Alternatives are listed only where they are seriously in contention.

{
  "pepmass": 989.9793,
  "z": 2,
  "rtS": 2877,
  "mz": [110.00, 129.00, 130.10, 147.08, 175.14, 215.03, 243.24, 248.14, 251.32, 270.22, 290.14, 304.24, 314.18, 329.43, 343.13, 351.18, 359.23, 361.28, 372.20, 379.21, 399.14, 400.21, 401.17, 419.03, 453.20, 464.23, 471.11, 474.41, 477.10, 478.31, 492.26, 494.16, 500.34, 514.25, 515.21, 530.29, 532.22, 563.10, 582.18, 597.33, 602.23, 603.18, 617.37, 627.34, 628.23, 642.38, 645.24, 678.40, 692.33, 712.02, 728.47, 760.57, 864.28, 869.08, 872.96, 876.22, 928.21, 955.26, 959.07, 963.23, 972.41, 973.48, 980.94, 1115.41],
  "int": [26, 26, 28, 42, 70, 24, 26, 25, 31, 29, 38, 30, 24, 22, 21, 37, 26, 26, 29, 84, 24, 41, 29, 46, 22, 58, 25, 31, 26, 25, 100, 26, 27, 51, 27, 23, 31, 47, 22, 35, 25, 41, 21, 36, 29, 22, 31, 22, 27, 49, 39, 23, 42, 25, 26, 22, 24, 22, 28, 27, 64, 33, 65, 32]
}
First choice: PGSHLAEGDNQEVILEDR
Chance of being right: 99%
PTMs: none; Calculated mass: 1977.9392 Da; Precursor error: +2.4 ppm; Share of listed intensity explained: 31%; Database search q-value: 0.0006; Precursor neutral mass: 1977.944 Da
Assigned peaks: {"110.00": "imm(H)", "175.14": "y(1)", "290.14": "y(2)", "361.28": "b(4)-H2O", "379.21": "b(4)", "419.03": "y(3)", "492.26": "b(5)", "532.22": "y(4)", "563.10": "b(6)", "645.24": "y(5)", "692.33": "b(7)", "864.28": "b(9)", "980.94": "parent-H2O++", "1115.41": "y(9)"}

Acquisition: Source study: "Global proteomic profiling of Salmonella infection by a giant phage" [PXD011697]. Species of origin: Salmonella phage SPN3US. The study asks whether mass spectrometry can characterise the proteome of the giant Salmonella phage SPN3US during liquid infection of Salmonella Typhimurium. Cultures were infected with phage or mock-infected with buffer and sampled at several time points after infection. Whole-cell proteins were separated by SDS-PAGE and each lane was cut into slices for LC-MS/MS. Sample details: material: cells; medium: M9CA medium with glucose. For digestion, trypsin was used. The mass spectrometer was Orbitrap Fusion Lumos. Fragment masses are of low resolution, good to about 0.5 m/z.